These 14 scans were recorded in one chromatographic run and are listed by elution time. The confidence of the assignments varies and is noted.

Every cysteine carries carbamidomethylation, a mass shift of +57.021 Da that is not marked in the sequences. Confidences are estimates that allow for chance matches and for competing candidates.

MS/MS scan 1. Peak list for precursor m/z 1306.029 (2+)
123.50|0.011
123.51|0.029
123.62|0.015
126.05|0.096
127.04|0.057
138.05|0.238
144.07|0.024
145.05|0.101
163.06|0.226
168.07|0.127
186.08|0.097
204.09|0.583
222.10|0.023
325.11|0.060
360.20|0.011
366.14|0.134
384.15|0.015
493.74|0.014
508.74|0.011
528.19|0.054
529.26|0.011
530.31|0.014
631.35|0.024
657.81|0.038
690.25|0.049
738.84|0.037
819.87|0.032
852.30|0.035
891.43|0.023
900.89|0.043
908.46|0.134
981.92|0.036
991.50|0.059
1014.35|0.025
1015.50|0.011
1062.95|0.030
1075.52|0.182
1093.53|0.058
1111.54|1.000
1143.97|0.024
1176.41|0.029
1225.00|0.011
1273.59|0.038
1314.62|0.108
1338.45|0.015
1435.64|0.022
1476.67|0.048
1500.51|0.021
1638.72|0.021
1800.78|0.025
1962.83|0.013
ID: N[Glycan:HexNAc2Hex8]YTGIQGR - 0.90
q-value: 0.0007
Order taken from the database: N1-Y2, G4-I5, Q6-R8
Matched peaks: 138.05: oxonium HexNAc fragment; 144.07: oxonium HexNAc fragment; 168.07: oxonium HexNAc-2H2O; 186.08: oxonium HexNAc-H2O; 204.09: oxonium HexNAc; 360.20: y3; 366.14: oxonium HexHexNAc; 528.19: oxonium Hex2HexNAc; 530.31: y5; 631.35: y6; 657.81: Y2^2+; 738.84: Y3^2+; 819.87: Y4^2+; 900.89: Y5^2+; 908.46: Y0; 1111.54: Y1; 1314.62: Y2; 1476.67: Y3; 1638.72: Y4; 1800.78: Y5

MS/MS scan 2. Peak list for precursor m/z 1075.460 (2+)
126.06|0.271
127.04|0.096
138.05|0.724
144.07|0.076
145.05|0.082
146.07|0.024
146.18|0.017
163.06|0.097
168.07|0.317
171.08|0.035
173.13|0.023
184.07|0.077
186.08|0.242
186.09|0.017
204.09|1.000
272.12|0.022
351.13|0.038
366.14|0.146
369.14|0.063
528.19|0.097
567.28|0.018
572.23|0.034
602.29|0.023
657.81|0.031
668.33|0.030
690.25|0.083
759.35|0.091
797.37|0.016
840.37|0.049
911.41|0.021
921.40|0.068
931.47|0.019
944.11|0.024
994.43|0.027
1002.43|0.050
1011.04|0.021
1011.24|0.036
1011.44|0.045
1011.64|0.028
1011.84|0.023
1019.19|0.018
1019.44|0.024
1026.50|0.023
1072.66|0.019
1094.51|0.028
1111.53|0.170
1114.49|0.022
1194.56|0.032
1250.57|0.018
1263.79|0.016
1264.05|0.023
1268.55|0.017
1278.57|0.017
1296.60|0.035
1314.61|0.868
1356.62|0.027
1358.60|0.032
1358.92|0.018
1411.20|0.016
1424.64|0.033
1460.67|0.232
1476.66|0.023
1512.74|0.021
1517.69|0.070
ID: SIN[Glycan:HexNAc2Hex3Fuc1]ETQEYK - 0.90
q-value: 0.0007
Order taken from the database: S1-I2, Q6-K9
Matched peaks: 138.05: oxonium HexNAc fragment; 144.07: oxonium HexNAc fragment; 168.07: oxonium HexNAc-2H2O; 173.13: a2; 186.08: oxonium HexNAc-H2O; 204.09: oxonium HexNAc; 366.14: oxonium HexHexNAc; 528.19: oxonium Hex2HexNAc; 567.28: y4; 657.81: Y1^2+; 668.33: y5; 759.35: Y2^2+; 797.37: y6; 840.37: Y3^2+; 911.41: y7; 921.40: Y4^2+; 1002.43: Y5^2+; 1111.53: Y0; 1314.61: Y1; 1460.67: Y1+Fuc; 1517.69: Y2

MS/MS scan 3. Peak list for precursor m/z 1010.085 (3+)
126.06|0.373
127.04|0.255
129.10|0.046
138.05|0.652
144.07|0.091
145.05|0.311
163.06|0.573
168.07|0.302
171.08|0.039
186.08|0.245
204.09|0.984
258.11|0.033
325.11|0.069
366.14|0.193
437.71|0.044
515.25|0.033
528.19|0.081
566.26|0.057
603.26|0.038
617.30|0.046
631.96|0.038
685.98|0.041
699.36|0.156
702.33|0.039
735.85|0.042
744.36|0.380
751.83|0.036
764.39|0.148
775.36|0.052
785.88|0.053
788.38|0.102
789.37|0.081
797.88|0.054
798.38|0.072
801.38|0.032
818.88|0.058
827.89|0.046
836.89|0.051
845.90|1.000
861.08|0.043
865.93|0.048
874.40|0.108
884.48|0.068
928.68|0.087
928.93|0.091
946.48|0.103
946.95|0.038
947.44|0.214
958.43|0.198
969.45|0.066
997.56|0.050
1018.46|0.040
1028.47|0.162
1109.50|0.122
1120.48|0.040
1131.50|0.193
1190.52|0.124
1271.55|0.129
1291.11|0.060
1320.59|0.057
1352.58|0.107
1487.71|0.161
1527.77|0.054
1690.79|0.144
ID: N[Glycan:HexNAc2Hex7]CSEIGKPVACPR - 0.90
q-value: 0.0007
Order taken from the database: N1-E4, G6-K7, P8-R13
Matched peaks: 138.05: oxonium HexNAc fragment; 144.07: oxonium HexNAc fragment; 168.07: oxonium HexNAc-2H2O; 186.08: oxonium HexNAc-H2O; 204.09: oxonium HexNAc; 366.14: oxonium HexHexNAc; 528.19: oxonium Hex2HexNAc; 631.96: Y2^3+; 685.98: Y3^3+; 699.36: y6; 744.36: Y0^2+; 789.37: b7; 845.90: Y1^2+; 884.48: y8; 947.44: Y2^2+; 997.56: y9; 1028.47: Y3^2+; 1109.50: Y4^2+; 1190.52: Y5^2+; 1487.71: Y0; 1690.79: Y1

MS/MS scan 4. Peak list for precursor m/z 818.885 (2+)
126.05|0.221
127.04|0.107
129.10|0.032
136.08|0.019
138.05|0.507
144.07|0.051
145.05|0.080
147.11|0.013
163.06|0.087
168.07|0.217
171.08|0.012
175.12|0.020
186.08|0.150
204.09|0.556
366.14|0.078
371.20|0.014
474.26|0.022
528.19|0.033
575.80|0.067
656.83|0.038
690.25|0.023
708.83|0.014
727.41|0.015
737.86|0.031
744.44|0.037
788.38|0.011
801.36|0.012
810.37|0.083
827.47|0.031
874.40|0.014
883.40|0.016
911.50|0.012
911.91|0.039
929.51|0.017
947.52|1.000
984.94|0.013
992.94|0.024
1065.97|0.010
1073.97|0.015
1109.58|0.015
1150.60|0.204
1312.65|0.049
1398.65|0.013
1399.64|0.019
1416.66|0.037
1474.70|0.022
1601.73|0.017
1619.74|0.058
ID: unassigned

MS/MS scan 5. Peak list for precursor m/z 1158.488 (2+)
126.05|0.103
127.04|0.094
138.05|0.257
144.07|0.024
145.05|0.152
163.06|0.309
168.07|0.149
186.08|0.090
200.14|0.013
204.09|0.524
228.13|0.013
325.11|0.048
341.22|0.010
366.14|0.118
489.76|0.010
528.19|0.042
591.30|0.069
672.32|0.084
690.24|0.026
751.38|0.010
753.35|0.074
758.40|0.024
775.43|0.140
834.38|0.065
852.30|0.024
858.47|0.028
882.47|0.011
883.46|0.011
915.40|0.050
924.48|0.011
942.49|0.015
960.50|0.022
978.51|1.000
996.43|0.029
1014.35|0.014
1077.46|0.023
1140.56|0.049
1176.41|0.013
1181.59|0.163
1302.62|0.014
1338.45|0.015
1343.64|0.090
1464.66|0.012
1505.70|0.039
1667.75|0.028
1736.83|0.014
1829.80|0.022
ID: NLLN[Glycan:HexNAc2Hex7]SSK - 0.90
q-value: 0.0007
Order taken from the database: N1-L2, N4-K7
Matched peaks: 138.05: oxonium HexNAc fragment; 144.07: oxonium HexNAc fragment; 168.07: oxonium HexNAc-2H2O; 186.08: oxonium HexNAc-H2O; 200.14: a2; 204.09: oxonium HexNAc; 228.13: b2; 341.22: b3; 366.14: oxonium HexHexNAc; 489.76: Y1^2+; 528.19: oxonium Hex2HexNAc; 591.30: Y2^2+; 672.32: Y3^2+; 753.35: Y4^2+; 775.43: Y0; 834.38: Y5^2+; 978.51: Y1; 1181.59: Y2; 1343.64: Y3; 1505.70: Y4; 1667.75: Y5

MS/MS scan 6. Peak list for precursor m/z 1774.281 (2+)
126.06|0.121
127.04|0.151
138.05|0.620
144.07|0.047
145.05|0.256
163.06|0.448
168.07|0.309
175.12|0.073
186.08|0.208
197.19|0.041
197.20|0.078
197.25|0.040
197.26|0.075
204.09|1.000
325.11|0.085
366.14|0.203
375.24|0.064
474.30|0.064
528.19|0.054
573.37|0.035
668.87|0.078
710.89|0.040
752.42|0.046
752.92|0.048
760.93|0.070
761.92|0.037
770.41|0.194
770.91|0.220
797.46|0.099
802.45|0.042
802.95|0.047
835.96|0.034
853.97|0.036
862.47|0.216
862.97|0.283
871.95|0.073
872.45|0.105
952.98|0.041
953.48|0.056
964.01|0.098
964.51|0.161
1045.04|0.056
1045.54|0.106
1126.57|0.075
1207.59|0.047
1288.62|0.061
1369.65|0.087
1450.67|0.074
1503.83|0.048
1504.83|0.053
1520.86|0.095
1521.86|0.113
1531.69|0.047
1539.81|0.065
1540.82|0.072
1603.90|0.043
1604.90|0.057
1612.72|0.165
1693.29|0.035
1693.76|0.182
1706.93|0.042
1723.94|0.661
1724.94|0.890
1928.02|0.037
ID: IAPQTN[Glycan:HexNAc2Hex10]VSHVVTVR - 0.90
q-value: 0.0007
Order taken from the database: I1-A2, P3-V7, S8-H9, T12-V13
Matched peaks: 138.05: oxonium HexNAc fragment; 144.07: oxonium HexNAc fragment; 168.07: oxonium HexNAc-2H2O; 175.12: y1; 186.08: oxonium HexNAc-H2O; 204.09: oxonium HexNAc; 366.14: oxonium HexHexNAc; 375.24: y3; 474.30: y4; 528.19: oxonium Hex2HexNAc; 573.37: y5; 668.87: y12^2+; 760.93: Y0^2+; 797.46: y7; 862.47: Y1^2+; 862.97: Y1^2+ isotope; 964.01: Y2^2+; 964.51: Y2^2+ isotope; 1045.04: Y3^2+; 1045.54: Y3^2+ isotope; 1520.86: Y0; 1521.86: Y0 isotope; 1723.94: Y1; 1724.94: Y1 isotope

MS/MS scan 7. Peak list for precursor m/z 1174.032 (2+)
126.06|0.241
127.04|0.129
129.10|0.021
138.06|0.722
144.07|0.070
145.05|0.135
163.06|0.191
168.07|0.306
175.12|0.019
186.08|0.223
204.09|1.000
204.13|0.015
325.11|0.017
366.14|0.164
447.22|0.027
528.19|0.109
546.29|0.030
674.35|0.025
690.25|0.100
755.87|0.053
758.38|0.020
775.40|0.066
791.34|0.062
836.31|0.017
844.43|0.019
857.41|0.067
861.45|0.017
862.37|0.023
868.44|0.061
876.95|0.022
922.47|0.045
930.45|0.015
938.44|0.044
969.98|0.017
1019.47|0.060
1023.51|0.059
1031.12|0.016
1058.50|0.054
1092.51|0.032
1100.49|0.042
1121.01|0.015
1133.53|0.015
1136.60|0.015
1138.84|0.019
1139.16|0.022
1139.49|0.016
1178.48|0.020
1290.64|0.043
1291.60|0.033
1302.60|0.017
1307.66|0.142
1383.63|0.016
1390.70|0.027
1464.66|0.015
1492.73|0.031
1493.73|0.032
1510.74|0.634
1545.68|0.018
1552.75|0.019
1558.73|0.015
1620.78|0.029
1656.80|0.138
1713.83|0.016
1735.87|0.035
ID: GNITFTQVQDGK, glycosylated (about 1038 Da of glycan, composition uncertain), taking the precursor as the M+1 isotope peak - 0.90
Matched peaks: 129.10: y1-H2O; 138.06: oxonium HexNAc fragment; 144.07: oxonium HexNAc fragment; 168.07: oxonium HexNAc-2H2O; 186.08: oxonium HexNAc-H2O; 204.09: oxonium HexNAc; 204.13: y2; 366.14: oxonium HexHexNAc; 447.22: y4; 528.19: oxonium Hex2HexNAc; 546.29: y5; 674.35: y6; 755.87: Y1^2+; 775.40: y7; 844.43: b8-NH3; 857.41: Y2^2+; 861.45: b8; 922.47: y8; 930.45: Y2+Fuc^2+; 938.44: Y3^2+; 1019.47: Y4^2+; 1023.51: y9; 1100.49: Y5^2+; 1136.60: y10; 1307.66: Y0; 1510.74: Y1; 1656.80: Y1+Fuc; 1713.83: Y2

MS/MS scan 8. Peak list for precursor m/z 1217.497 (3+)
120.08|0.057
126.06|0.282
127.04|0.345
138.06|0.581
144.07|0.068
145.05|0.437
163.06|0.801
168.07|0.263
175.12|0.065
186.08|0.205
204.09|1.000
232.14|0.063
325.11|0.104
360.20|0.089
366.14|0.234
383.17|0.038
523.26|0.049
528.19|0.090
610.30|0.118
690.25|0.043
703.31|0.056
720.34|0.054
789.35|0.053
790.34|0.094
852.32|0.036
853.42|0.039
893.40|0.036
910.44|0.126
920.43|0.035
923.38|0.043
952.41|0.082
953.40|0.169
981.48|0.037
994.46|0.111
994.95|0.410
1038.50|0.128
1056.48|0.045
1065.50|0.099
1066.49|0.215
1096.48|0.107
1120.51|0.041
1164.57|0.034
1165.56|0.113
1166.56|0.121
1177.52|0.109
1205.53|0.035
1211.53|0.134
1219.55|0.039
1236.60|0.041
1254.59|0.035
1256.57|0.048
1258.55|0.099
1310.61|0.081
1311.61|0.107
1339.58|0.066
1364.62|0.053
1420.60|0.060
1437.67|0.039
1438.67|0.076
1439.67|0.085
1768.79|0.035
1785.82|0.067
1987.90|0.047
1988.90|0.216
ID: unassigned

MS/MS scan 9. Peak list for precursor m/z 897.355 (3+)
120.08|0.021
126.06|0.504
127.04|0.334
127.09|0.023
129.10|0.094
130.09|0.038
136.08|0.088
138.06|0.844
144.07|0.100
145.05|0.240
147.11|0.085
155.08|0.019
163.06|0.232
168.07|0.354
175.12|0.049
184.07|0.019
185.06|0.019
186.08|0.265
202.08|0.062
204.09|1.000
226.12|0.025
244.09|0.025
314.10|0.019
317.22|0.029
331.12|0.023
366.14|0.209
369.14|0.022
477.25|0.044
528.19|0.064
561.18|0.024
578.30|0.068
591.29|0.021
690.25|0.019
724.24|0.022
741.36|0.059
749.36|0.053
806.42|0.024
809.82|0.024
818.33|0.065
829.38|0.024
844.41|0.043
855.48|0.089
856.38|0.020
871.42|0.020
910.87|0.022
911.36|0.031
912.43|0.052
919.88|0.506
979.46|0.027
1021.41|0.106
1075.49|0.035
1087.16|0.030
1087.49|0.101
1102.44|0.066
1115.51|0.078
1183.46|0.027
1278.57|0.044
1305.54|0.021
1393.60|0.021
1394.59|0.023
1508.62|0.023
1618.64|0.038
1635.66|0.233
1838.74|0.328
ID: SNEDDYGNYTCGLK, glycosylated (about 1054 Da of glycan, composition uncertain) - 0.90
Matched peaks: 129.10: y1-H2O; 130.09: y1-NH3; 136.08: imm(Y); 138.06: oxonium HexNAc fragment; 144.07: oxonium HexNAc fragment; 147.11: y1; 168.07: oxonium HexNAc-2H2O; 184.07: b2-H2O; 185.06: b2-NH3; 186.08: oxonium HexNAc-H2O; 202.08: b2; 204.09: oxonium HexNAc; 244.09: internal-NE; 314.10: b3-NH3; 317.22: y3; 331.12: b3; 366.14: oxonium HexHexNAc; 477.25: y4; 528.19: oxonium Hex2HexNAc; 561.18: b5; 578.30: y5; 724.24: b6; 741.36: y6; 818.33: Y0^2+; 912.43: y8; 919.88: Y1^2+; 1021.41: Y2^2+; 1075.49: y9; 1102.44: Y3^2+; 1183.46: Y4^2+; 1305.54: y11; 1635.66: Y0; 1838.74: Y1

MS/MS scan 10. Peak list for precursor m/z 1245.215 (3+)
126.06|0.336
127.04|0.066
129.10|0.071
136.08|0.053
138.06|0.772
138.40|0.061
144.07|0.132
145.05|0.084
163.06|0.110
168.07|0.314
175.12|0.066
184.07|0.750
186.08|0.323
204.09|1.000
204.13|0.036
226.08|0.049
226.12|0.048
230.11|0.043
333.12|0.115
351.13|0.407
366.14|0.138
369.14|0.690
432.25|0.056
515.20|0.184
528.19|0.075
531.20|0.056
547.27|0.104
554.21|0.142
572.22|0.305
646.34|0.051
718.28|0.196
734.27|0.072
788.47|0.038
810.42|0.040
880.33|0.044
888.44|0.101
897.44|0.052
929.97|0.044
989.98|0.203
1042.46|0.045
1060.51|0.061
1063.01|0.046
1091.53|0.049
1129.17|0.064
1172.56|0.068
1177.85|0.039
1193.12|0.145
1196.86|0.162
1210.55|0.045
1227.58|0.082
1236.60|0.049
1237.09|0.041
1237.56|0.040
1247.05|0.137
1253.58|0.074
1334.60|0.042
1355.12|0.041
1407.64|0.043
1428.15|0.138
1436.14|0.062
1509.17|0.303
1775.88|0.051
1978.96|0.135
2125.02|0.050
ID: unidentified

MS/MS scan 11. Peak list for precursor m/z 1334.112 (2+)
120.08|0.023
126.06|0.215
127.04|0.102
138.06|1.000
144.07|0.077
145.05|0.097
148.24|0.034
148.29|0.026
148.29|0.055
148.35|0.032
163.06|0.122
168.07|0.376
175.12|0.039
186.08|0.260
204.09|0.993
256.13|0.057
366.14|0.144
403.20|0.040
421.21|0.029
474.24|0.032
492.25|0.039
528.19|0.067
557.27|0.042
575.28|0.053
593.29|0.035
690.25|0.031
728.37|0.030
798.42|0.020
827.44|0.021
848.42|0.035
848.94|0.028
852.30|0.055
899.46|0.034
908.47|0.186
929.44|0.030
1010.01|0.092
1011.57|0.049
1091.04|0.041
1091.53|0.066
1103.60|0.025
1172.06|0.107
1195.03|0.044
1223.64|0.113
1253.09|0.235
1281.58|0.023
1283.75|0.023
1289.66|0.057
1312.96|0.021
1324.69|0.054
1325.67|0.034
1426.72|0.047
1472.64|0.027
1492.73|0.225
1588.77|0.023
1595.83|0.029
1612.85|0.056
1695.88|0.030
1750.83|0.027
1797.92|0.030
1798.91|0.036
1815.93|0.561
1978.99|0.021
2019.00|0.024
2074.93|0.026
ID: ATTFATPDAIVHVN[Glycan:HexNAc2Hex4]R - 0.90
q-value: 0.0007
Order taken from the database: A1-F4, P7-V13
Matched peaks: 120.08: imm(F); 138.06: oxonium HexNAc fragment; 144.07: oxonium HexNAc fragment; 168.07: oxonium HexNAc-2H2O; 175.12: y1; 186.08: oxonium HexNAc-H2O; 204.09: oxonium HexNAc; 256.13: b3-H2O; 366.14: oxonium HexHexNAc; 403.20: b4-H2O; 421.21: b4; 474.24: b5-H2O; 492.25: b5; 528.19: oxonium Hex2HexNAc; 575.28: b6-H2O; 593.29: b6; 908.47: Y1^2+; 1010.01: Y2^2+; 1091.04: Y3^2+; 1103.60: y10-H2O; 1172.06: Y4^2+; 1253.09: Y5^2+; 1324.69: b13; 1612.85: Y0; 1815.93: Y1; 2019.00: Y2

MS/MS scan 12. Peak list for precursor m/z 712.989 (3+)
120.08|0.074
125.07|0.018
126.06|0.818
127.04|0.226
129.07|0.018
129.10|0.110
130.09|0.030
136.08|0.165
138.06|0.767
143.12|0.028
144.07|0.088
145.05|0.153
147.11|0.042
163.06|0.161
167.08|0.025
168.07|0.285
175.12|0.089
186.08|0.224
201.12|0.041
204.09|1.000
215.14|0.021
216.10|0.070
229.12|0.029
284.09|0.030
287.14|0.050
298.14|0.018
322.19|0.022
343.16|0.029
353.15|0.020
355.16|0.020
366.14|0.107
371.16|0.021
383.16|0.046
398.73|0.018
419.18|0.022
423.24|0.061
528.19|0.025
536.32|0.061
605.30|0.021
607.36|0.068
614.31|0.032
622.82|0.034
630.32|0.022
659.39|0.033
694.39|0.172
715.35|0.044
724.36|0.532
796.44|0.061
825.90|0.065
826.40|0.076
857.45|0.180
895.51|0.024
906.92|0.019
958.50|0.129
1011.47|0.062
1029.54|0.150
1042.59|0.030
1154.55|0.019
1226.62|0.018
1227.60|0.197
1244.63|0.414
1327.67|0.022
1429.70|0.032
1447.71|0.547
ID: TN[Glycan:HexNAc2Hex3]ATYSALTFR - 0.90
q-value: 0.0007
Order taken from the database: T1-N2
Matched peaks: 120.08: imm(F); 136.08: imm(Y); 138.06: oxonium HexNAc fragment; 144.07: oxonium HexNAc fragment; 168.07: oxonium HexNAc-2H2O; 175.12: y1; 186.08: oxonium HexNAc-H2O; 204.09: oxonium HexNAc; 215.14: internal-LT; 216.10: b2; 287.14: b3; 322.19: y2; 366.14: oxonium HexHexNAc; 371.16: b4-NH3; 423.24: y3; 528.19: oxonium Hex2HexNAc; 536.32: y4; 607.36: y5; 622.82: Y0^2+; 694.39: y6; 724.36: Y1^2+; 825.90: Y2^2+; 826.40: Y2^2+ isotope; 857.45: y7; 906.92: Y3^2+; 958.50: y8; 1029.54: y9; 1244.63: Y0; 1447.71: Y1

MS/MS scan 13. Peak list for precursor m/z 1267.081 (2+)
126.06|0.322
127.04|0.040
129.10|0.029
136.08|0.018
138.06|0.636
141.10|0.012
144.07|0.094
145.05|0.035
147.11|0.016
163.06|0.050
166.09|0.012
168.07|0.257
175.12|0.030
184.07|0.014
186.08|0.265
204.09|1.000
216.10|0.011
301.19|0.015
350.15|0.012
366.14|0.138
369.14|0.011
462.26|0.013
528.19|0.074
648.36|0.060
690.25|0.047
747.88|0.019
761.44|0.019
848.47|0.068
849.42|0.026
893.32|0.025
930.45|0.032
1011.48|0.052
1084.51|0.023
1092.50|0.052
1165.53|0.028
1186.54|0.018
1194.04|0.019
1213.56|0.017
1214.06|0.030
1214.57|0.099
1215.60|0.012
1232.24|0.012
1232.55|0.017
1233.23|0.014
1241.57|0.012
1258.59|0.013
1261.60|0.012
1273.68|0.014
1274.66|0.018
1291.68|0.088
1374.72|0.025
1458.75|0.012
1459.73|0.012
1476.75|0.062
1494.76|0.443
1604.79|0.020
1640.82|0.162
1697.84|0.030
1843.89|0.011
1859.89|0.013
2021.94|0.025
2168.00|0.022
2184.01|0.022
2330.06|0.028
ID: ESNISISVDSLK, glycosylated (about 1241 Da of glycan, composition uncertain) - 0.90
Matched peaks: 129.10: y1-H2O; 138.06: oxonium HexNAc fragment; 144.07: oxonium HexNAc fragment; 147.11: y1; 168.07: oxonium HexNAc-2H2O; 186.08: oxonium HexNAc-H2O; 204.09: oxonium HexNAc; 366.14: oxonium HexHexNAc; 462.26: y4; 528.19: oxonium Hex2HexNAc; 648.36: y6; 747.88: Y1^2+; 761.44: y7; 848.47: y8; 849.42: Y2^2+; 930.45: Y3^2+; 1011.48: Y4^2+; 1092.50: Y5^2+; 1291.68: Y0; 1494.76: Y1; 1640.82: Y1+Fuc; 1697.84: Y2; 1843.89: Y2+Fuc; 1859.89: Y3; 2021.94: Y4; 2184.01: Y5

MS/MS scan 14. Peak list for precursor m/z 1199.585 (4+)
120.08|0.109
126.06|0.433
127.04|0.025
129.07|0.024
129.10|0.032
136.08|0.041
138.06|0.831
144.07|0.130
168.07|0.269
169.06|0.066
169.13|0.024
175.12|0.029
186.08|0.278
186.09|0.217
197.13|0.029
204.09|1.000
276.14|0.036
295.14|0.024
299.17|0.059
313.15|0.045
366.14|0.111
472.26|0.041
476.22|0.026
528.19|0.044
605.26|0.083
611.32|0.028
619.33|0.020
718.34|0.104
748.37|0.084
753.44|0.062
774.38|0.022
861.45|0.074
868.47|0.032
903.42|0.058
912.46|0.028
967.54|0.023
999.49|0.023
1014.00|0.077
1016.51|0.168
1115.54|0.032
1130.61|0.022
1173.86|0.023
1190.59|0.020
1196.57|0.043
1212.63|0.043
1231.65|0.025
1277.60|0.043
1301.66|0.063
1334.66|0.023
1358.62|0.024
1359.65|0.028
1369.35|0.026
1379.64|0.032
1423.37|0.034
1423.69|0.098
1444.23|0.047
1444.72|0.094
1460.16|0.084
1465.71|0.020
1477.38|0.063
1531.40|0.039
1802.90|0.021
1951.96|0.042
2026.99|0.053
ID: GQIPSQYEIPVFQFEIPYFNATYVDHNLITR carrying about 1095 Da of N-glycan of unsettled composition - 0.90
Matched peaks: 120.08: imm(F); 136.08: imm(Y); 138.06: oxonium HexNAc fragment; 144.07: oxonium HexNAc fragment; 168.07: oxonium HexNAc-2H2O; 169.06: b2-NH3; 169.13: internal-PV-CO; 175.12: y1; 186.08: oxonium HexNAc-H2O; 186.09: b2; 197.13: internal-PV; 204.09: oxonium HexNAc; 276.14: internal-FQ; 295.14: internal-PSQ-H2O; 299.17: b3; 313.15: internal-PSQ; 366.14: oxonium HexHexNAc; 472.26: internal-PVFQ; 476.22: internal-PSQY; 528.19: oxonium Hex2HexNAc; 605.26: internal-PSQYE; 611.32: b6; 619.33: internal-PVFQF; 718.34: internal-PSQYEI; 748.37: internal-PVFQFE; 753.44: y6; 774.38: b7; 868.47: y7; 903.42: b8; 912.46: y15^2+; 967.54: y8; 999.49: b9-NH3; 1016.51: b9; 1130.61: y9; 1212.63: b11; 1231.65: y10; 1301.66: Y1^3+; 1369.35: Y2^3+; 1423.37: Y3^3+; 1477.38: Y4^3+; 1531.40: Y5^3+; 1951.96: Y1^2+

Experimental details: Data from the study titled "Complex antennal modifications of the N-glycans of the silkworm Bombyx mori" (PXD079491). Sample source (organism): Bombyx mori. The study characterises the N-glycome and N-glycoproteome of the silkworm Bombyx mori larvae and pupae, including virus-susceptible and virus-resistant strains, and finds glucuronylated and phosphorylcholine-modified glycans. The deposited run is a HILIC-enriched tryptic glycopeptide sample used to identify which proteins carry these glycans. Sample details: extract: HILIC glycopeptide enrichment, trypsin in-solution digest. The proteins underwent trypsin digestion. Fragment spectra were generated by HCD and measured on Q Exactive HF.